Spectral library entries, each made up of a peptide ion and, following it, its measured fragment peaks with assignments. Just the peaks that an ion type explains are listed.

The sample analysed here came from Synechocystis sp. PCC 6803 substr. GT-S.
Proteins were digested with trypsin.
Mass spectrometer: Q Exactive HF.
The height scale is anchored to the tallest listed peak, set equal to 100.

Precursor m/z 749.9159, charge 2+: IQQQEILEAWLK
214.153 10 a2+
225.123 13 b2-NH3+
242.150 100 b2+
260.197 10 y2+
370.210 16 b3+
517.315 16 y4+
610.285 10 b5-NH3+
620.341 50 y10-H2O++
646.357 33 y5+
684.375 11 y11-H2O++
684.865 15 y11-NH3++
693.369 14 y11++
740.393 12 b6+
759.434 58 y6+
872.519 37 y7+
1001.572 58 y8+
1129.628 17 y9+
1240.664 39 y10-NH3+
1257.677 77 y10+
Confidence: 99%

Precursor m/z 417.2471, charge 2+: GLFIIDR
86.097 44 imm L/I
112.087 2 imm R-NH3
120.081 100 imm F
143.118 93 a2+
158.092 1 y1-NH3+
171.113 28 b2+
175.119 33 y1+
233.165 42 int. LF-CO
261.160 14 int. LF
273.118 5 y2-NH3+
290.146 9 y2+
318.181 16 b3+
332.194 6 y5++
403.229 74 y3+
408.240 3 precursor-H2O++
516.313 52 y4+
663.381 61 y5+
Confidence: 99%

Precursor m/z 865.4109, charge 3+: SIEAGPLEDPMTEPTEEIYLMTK
201.123 59 b2+
248.160 11 y2+
330.165 8 b3+
379.201 19 y3+
401.201 8 b4+
492.287 9 y4+
612.812 51 y10++
655.345 28 y5+
797.389 19 b8+
897.479 10 y7+
912.436 33 b9+
1026.511 23 y8+
1127.567 11 y9+
1128.570 11 y9+ M+1
1140.536 18 b11+
1188.543 9 y21-H2O++
1224.614 100 y10+
1352.593 10 b13-H2O+
1370.612 11 b13+
1454.698 18 y12+
Confidence: 99%

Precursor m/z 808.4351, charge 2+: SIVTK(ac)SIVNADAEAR
126.091 28 imm K(ac)-NH3
173.128 34 a2+
175.119 31 y1+
201.123 74 b2+
246.156 17 y2+
272.125 9 int. AEA
300.191 23 b3+
341.182 9 int. TK(ac)S-H2O
359.194 5 int. TK(ac)S
383.230 14 b4-H2O+
401.243 5 b4+
446.232 21 y4+
553.335 19 b5-H2O+
561.267 13 y5+
571.347 5 b5+
632.302 15 y6+
640.369 8 b6-H2O+
658.839 8 y12++
699.374 8 y13-H2O++
699.877 9 y13-H2O++ M+1
746.341 56 y7+
845.412 85 y8+
958.497 35 y9+
1045.528 100 y10+
1215.631 27 y11+
1316.688 32 y12+
1415.750 5 y13+
Confidence: 99%